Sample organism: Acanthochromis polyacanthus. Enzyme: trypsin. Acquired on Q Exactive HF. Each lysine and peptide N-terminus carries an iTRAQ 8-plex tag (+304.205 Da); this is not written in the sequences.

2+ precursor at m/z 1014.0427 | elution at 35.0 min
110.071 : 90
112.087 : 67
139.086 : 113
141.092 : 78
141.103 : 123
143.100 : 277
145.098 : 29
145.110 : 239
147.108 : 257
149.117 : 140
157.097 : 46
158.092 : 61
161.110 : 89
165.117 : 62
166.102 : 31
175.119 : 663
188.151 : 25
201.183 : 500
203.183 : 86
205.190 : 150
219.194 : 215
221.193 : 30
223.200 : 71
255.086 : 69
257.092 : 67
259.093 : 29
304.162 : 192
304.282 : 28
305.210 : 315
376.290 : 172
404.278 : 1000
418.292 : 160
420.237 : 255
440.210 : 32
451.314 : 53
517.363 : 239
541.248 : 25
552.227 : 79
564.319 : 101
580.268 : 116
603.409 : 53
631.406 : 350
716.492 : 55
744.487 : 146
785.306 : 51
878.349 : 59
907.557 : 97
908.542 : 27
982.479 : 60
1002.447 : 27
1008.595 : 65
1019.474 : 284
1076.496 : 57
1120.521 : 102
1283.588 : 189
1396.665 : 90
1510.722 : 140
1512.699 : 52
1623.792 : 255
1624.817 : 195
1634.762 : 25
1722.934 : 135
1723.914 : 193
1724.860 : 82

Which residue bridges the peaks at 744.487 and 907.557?
The separation is 163.070, consistent with tyrosine (Y) at residue mass 163.063.

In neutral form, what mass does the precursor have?
Using (m/z − 1.00728) × 2, the mass is 2026.071 Da.

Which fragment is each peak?
175.119 = y1, 304.162 = y2, 580.268 = y4, 1019.474 = y8, 1120.521 = y9, 1283.588 = y10, 1396.665 = y11, 1510.722 = y12, 1623.792 = y13, 404.278 = b1, 517.363 = b2, 631.406 = b3, 744.487 = b4, 907.557 = b5, 1008.595 = b6, 1723.914 = b12, 158.092 = y1-NH3, 1002.447 = y8-NH3, 376.290 = a1, 603.409 = a3, 716.492 = a4, 259.093 = internal EE, 440.210 = internal PVNE, 112.087 = imm. R-NH3, 305.210 = tag ion

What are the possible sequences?
- VLNLYTPVNEFEER (firm, 99%)

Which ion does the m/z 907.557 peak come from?
That peak, m/z 907.557, is b5: the first 5 residues (VLNLY), charge 1+.